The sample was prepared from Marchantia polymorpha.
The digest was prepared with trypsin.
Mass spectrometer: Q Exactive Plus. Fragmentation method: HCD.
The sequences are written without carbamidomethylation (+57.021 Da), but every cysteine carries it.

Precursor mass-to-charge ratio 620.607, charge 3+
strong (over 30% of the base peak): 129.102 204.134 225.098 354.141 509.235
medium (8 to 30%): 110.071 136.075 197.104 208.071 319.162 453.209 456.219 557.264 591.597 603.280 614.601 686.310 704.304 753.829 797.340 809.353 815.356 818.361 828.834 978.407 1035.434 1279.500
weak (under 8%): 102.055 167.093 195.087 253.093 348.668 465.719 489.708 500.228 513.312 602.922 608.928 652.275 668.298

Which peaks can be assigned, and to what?
102.055,E immonium
110.071,H immonium
129.102,y1-H2O
136.075,Y immonium
197.104,a2
204.134,y2
225.098,b2
253.093,int(HD)
319.162,y3
348.668,b6^2
354.141,b3
453.209,b4
456.219,y4
489.708,y8^2
557.264,y5
591.597,y15^3
614.601,precursor-H2O^3
652.275,b11^2
668.298,y6-H2O
686.310,y6
704.304,y12^2
753.829,y13^2
797.340,y7-H2O
809.353,y14-H2O^2
815.356,y7
818.361,y14^2
828.834,b14^2
978.407,y8
1035.434,y9
1279.500,y11

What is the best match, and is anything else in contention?
SHEVKDEGYEETHDGK 99%